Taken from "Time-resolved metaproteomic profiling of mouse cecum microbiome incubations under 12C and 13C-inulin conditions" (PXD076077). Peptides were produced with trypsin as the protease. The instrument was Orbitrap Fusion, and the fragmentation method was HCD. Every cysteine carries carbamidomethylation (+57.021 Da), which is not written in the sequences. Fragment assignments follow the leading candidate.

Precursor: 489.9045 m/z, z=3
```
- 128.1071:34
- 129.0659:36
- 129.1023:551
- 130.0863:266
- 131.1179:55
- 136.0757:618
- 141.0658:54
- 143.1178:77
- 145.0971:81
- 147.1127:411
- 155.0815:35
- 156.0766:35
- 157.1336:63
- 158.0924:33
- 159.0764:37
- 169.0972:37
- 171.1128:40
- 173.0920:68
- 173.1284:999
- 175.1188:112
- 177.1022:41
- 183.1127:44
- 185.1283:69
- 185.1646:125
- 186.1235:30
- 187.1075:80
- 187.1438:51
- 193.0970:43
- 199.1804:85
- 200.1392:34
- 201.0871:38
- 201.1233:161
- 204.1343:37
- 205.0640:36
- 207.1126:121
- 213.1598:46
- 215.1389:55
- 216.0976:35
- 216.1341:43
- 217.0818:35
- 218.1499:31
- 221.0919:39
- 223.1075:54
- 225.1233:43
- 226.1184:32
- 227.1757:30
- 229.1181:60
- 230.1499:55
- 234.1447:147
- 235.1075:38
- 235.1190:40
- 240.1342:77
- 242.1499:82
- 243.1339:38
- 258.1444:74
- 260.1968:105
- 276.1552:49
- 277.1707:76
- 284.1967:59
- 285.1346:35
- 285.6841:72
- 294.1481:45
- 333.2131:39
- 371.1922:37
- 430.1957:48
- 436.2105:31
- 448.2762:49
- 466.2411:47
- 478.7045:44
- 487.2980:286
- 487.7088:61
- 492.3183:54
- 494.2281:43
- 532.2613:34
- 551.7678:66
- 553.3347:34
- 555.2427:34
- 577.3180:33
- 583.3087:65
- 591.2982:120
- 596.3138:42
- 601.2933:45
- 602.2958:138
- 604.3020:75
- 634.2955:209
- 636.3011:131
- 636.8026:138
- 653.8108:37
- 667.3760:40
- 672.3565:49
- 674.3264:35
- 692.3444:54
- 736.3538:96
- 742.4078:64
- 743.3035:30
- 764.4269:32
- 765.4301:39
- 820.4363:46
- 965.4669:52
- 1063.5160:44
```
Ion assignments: y1 at 147.1127, y2 at 260.1968, y4 at 448.2762, y5 at 577.3180, y6 at 692.3444, y7 at 820.4363, y9 at 1063.5160, y9++ at 532.2613, y11++ at 634.2955, b2 at 201.1233, b3 at 258.1444, y1-H2O at 129.1023, y1-NH3 at 130.0863, y8-NH3++ at 466.2411, y11-CH4SO++ at 602.2958, b2-H2O at 183.1127, b3-H2O at 240.1342, a2 at 173.1284, a3 at 230.1499
Possible peptides:
* SLGM(ox)DQKDETSIK, 99%
Modified residues: oxidation on M4
Monoisotopic mass: 1466.6923 Da
Error: -0.4 ppm
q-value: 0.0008
Observed mass: 1466.692 Da
Order taken from the database: S1-L2, D5-Q6, T10-S11